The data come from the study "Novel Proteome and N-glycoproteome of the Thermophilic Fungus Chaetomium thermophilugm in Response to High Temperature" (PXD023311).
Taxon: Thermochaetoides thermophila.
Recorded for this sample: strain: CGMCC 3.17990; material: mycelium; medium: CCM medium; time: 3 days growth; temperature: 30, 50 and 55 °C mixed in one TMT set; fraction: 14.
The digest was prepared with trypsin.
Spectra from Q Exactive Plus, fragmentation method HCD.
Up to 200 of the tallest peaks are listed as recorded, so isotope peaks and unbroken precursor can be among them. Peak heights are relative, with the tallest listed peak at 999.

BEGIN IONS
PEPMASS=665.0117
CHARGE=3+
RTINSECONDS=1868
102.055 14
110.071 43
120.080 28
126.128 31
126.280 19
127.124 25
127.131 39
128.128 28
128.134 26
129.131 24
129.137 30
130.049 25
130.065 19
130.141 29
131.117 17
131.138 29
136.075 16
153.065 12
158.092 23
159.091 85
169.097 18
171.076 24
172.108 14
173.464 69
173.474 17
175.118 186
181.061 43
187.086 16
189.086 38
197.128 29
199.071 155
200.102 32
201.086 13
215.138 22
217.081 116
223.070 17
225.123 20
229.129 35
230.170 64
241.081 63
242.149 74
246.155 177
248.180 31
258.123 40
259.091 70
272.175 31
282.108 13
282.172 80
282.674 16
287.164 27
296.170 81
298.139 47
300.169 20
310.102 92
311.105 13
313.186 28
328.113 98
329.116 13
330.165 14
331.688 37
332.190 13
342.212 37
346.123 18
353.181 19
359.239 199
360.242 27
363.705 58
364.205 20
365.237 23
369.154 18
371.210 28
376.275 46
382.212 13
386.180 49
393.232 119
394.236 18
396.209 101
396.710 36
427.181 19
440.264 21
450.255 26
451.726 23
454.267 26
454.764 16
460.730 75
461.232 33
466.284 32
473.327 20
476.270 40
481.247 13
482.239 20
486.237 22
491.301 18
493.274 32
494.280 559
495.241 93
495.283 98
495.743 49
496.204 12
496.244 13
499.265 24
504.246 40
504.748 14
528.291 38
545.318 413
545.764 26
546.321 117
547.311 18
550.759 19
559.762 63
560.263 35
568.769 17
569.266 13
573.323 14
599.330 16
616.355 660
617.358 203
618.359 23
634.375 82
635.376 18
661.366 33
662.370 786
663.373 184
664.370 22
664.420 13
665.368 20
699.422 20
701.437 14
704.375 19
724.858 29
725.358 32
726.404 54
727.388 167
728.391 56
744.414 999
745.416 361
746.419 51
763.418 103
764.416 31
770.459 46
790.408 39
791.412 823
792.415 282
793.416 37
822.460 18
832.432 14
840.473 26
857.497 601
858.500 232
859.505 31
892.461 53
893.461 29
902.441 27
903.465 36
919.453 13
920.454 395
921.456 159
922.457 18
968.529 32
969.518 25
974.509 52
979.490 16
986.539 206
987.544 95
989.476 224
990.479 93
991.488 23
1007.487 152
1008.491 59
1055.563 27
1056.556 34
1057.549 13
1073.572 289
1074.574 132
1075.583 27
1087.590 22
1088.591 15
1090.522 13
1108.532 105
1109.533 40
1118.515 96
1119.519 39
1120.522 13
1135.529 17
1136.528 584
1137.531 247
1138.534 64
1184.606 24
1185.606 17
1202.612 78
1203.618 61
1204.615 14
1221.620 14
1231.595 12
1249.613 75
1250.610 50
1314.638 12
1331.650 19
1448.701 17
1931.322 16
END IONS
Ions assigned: 175.118 y(1) +R, 246.155 y(2) +A, 359.239 y(3) +L, 545.318 y(4) +W, 616.355 y(5) +A, 744.414 y(6) +Q, 857.497 y(7) +I, 986.539 y(8) +E, 1073.572 y(9) +S, 1202.612 y(10) +E, 1331.650 y(11) +E, 393.232 b(1) +[TMT6plex]-Y, 494.280 b(2) +T, 662.370 b(4) +PA, 791.412 b(5) +E, 920.454 b(6) +E, 1007.487 b(7) +S, 1136.528 b(8) +E, 1249.613 b(9) +I, 1448.701 b(11) +QA, 158.092 y(1)-NH3, 229.129 y(2)-NH3, 342.212 y(3)-NH3, 528.291 y(4)-NH3, 599.330 y(5)-NH3, 300.169 y(5)-NH3 2+, 727.388 y(6)-NH3, 840.473 y(7)-NH3, 968.529 y(8)-H2O, 969.518 y(8)-NH3, 1055.563 y(9)-H2O, 1184.606 y(10)-H2O, 1314.638 y(11)-NH3, 476.270 b(2)-H2O, 573.323 b(3)-H2O, 902.441 b(6)-H2O, 989.476 b(7)-H2O, 1118.515 b(8)-H2O, 1231.595 b(9)-H2O, 365.237 a(1), 466.284 a(2), 634.375 a(4), 763.418 a(5), 892.461 a(6), 979.490 a(7), 1108.532 a(8), 1221.620 a(9), 169.097 internal PA, 172.108 internal QA-CO, 189.086 internal ES-CO, 199.071 internal ES-H2O, 200.102 internal QA, 201.086 internal AE, 217.081 internal ES, 241.081 internal EE-H2O, 242.149 internal IQ, 258.123 internal AW, 259.091 internal EE, 298.139 internal PAE, 313.186 internal IQA, 328.113 internal EES-H2O, 330.165 internal SEI, 346.123 internal EES, 386.180 internal QAW, 427.181 internal PAEE, 499.265 internal IQAW, 102.055 immonium E, 136.075 immonium Y, 159.091 immonium W, 230.170 cleaved tag, 126.128 tag reporter, 127.124 tag reporter, 127.131 tag reporter, 128.128 tag reporter, 128.134 tag reporter, 129.131 tag reporter, 129.137 tag reporter, 130.141 tag reporter, 131.138 tag reporter, 329.116 internal EES-H2O M+1, 360.242 y(3) M+1, 394.236 b(1) M+1, 495.283 b(2) M+1, 546.321 y(4) M+1, 617.358 y(5) M+1, 618.359 y(5) M+2, 635.376 a(4) M+1, 663.373 b(4) M+1, 728.391 y(6)-NH3 M+1, 745.416 y(6) M+1, 746.419 y(6) M+2, 764.416 a(5) M+1, 792.415 b(5) M+1, 793.416 b(5) M+2, 858.500 y(7) M+1, 859.505 y(7) M+2, 893.461 a(6) M+1, 921.456 b(6) M+1, 922.457 b(6) M+2, 987.544 y(8) M+1, 990.479 b(7)-H2O M+1, 991.488 b(7)-H2O M+2, 1008.491 b(7) M+1, 1074.574 y(9) M+1, 1075.583 y(9) M+2, 1109.533 a(8) M+1, 1119.519 b(8)-H2O M+1, 1120.522 b(8)-H2O M+2, 1137.531 b(8) M+1, 1138.534 b(8) M+2, 1185.606 y(10)-H2O M+1, 1203.618 y(10) M+1, 1204.615 y(10) M+2, 1250.610 b(9) M+1
Match: [TMT6plex]-YTPAEESEIQAWLAR
Est. probability: 0.99
Elemental formula: C87[13C]4H138N21[15N]O28
Calculated mass: 1992.0155 Da
Precursor error: -1.1 ppm
Source protein: Putative tRNA-binding protein (CTHT_0035530, G0S6Y9)
Organism: Chaetomium thermophilum
Observed mass: 1992.013 Da